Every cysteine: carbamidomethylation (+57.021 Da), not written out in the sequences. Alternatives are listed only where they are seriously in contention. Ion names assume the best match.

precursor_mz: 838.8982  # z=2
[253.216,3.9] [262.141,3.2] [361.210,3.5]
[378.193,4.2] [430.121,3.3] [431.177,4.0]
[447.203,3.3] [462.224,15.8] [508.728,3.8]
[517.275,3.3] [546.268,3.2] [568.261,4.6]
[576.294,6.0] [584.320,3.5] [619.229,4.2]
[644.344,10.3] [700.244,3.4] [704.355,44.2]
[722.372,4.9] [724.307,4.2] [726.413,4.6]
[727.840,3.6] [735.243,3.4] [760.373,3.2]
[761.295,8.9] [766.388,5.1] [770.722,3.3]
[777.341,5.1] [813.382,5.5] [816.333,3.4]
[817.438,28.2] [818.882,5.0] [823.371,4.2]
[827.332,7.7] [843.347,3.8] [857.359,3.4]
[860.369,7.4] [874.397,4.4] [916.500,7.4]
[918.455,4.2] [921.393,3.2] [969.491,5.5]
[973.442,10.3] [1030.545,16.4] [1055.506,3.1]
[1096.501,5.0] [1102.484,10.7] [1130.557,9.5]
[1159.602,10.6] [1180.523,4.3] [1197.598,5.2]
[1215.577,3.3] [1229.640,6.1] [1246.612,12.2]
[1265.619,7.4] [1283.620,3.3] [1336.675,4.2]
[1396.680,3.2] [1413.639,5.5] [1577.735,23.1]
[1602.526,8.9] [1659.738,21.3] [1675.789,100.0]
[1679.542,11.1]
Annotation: 462.224: y4; 704.355: y6; 817.438: y7; 916.500: y8; 1030.545: y9; 1159.602: y10; 1246.612: y11; 1577.735: y14; 431.177: b4; 761.295: b7; 860.369: b8; 973.442: b9; 1102.484: b10; 1215.577: b11; 843.347: b8-NH3; 1413.639: b13-H2O
Likeliest peptide: VSDESENVLEIDTAR - confident, 99%
Mods: none
Molecular formula: C68H113N19O30
Matched intensity: 38%
Organism: Periconia digitata
Observed mass: 1675.782 Da
Order not fixed by the main ion series: S2-E4, D12-R15

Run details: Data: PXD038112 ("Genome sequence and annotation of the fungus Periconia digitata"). The sample originates from Periconia digitata. Conditions of this sample: strain: Y3 (CNCM I-4278); material: mycelium. Cleaved with trypsin. These spectra were measured on timsTOF Pro.